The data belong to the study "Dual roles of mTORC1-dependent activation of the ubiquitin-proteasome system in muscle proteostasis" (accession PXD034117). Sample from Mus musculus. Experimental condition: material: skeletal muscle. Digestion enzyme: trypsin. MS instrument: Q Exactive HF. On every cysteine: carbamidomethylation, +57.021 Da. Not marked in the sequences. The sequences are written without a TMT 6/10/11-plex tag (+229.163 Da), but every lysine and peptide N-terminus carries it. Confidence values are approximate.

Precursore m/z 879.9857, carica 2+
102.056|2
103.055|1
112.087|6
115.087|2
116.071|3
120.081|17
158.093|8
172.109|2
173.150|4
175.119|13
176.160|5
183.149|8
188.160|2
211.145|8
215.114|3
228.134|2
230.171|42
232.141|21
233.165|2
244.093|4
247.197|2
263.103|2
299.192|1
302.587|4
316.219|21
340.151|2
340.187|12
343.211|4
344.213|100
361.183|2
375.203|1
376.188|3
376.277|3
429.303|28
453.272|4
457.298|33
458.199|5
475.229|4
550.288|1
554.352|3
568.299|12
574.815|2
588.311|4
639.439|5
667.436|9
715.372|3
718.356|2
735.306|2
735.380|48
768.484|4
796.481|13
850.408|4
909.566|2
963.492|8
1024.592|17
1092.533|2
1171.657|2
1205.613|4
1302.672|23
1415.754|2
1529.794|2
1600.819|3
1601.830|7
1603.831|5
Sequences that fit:
- NLPLELDFLNEGR - confident
Modified residues: only the fixed ones
Molecular formula: C76[13C]4H128N19[15N]O24
Calculated monoisotopic mass: 1757.9515 Da
Mass error: +3.0 ppm
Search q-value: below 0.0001
Protein match: AarF domain-containing protein kinase 1 (Adck1, Q9D0L4)
Location: 219-231
Species: Mus musculus
Observed mass: 1757.957 Da
Labelled peaks: 102.056 -> imm. E, 112.087 -> imm. R-NH3, 120.081 -> imm. F, 158.093 -> y1-NH3, 175.119 -> y1, 183.149 -> internal LP-CO, 211.145 -> internal LP, 215.114 -> y2-NH3, 228.134 -> internal LN, 230.171 -> cleaved tag, 232.141 -> y2, 244.093 -> internal NE, 263.103 -> internal DF, 316.219 -> a1, 340.187 -> internal PLE, 344.213 -> b1, 361.183 -> y3, 375.203 -> internal FLN, 376.188 -> internal LDF, 429.303 -> a2, 453.272 -> internal LPLE, 457.298 -> b2, 458.199 -> y4-NH3, 475.229 -> y4, 554.352 -> b3, 568.299 -> internal PLELD, 588.311 -> y5, 639.439 -> a4, 667.436 -> b4, 715.372 -> internal PLELDF, 718.356 -> y6-NH3, 735.380 -> y6, 768.484 -> a5, 796.481 -> b5, 850.408 -> y7, 909.566 -> b6, 963.492 -> y8, 1024.592 -> b7, 1092.533 -> y9, 1171.657 -> b8, 1205.613 -> y10, 1302.672 -> y11, 1415.754 -> y12